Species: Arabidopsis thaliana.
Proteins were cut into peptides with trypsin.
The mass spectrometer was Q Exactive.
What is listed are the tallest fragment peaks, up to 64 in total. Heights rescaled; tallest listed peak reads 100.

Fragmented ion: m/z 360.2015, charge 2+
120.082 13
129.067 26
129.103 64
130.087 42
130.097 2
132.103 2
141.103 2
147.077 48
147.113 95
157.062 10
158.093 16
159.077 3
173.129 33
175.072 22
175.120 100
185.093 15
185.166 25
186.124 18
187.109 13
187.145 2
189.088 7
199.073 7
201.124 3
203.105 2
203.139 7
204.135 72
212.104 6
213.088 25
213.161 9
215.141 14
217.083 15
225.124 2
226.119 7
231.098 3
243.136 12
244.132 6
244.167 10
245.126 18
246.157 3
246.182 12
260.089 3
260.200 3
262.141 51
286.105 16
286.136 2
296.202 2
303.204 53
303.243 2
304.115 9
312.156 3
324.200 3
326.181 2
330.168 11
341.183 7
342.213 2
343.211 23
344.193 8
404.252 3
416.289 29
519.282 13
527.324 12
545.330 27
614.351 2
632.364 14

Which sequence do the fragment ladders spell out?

A precursor at m/z 360.2015 with charge 2+ means a neutral mass of 718.388 Da.

y-ion ladder, read starting at the C-terminus, from H2O plus a proton (19.018):
y1 147.113: +128.095 = K
y2 204.135: +57.022 = G
y3 303.204: +99.069 = V
y4 416.289: +113.085 = L/I
y5 545.330: +129.041 = E
y6 632.364: +87.034 = S
Step from the final y ion to the whole peptide (MH+): 87.03 = S

Starting from a proton (1.007), the b series reads from the N-terminus:
b2 175.072: +174.065 = possibly S + S
b3 304.115: +129.043 = E

Matched to SSEIVGK, 718.386 Da calc. These steps cannot tell L from I.

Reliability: almost certain
Assignments:
y1-H2O	129.103
y1-NH3	130.087
a2	147.077
y1	147.113
b2-H2O	157.062
b2	175.072
internal IV-CO	185.166
y2-H2O	186.124
y2-NH3	187.109
internal SE-CO	189.088
internal SE-H2O	199.073
y2	204.135
internal IV	213.161
internal EI-CO	215.141
internal SE	217.083
internal EI-H2O	225.124
internal EI	243.136
b3-H2O	286.105
y3	303.204
b3	304.115
internal SEI-H2O	312.156
internal SEI	330.168
y4	416.289
y5-H2O	527.324
y5	545.330
y6-H2O	614.351
y6	632.364